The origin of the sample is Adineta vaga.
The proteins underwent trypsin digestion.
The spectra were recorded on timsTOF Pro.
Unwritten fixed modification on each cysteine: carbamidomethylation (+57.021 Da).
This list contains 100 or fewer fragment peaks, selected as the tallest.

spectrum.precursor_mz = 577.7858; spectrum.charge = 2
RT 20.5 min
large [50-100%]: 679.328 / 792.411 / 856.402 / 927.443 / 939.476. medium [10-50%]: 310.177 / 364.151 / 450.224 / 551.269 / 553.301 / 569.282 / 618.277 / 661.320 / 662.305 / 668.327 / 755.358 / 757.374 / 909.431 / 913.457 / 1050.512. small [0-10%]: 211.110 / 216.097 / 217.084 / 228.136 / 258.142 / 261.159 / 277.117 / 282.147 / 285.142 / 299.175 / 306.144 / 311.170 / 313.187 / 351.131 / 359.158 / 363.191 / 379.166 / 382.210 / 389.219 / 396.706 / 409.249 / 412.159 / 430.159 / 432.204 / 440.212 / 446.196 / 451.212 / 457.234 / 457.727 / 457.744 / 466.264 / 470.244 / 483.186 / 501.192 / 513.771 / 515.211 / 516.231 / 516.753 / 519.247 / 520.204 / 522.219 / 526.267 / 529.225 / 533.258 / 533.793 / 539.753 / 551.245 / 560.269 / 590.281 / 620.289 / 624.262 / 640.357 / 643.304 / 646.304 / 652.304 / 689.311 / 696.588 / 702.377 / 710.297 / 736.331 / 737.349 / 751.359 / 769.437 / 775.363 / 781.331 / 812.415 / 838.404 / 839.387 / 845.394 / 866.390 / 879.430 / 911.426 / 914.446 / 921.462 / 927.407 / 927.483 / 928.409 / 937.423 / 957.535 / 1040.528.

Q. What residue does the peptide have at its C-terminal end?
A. Residue: lysine (K).

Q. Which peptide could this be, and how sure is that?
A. {"NLATSDSGVYK": "99%"}

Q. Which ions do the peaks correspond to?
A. 310.177 is y2, 409.249 is y3, 466.264 is y4, 553.301 is y5, 668.327 is y6, 755.358 is y7, 856.402 is y8, 927.443 is y9, 1040.528 is y10, 228.136 is b2, 299.175 is b3, 689.311 is b7, 845.394 is b9, 737.349 is y7-H2O, 838.404 is y8-H2O, 839.387 is y8-NH3, 909.431 is y9-H2O, 211.110 is b2-NH3, 282.147 is b3-NH3, 382.210 is b4-H2O, 661.320 is a7, 569.282 is p-NH3^2+, 359.158 is internal DSGV

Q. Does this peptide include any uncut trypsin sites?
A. No, none.

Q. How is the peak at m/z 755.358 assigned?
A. Ion: y7. m/z: 755.358. Corresponds to the last 7 residues (SDSGVYK), charge 1+.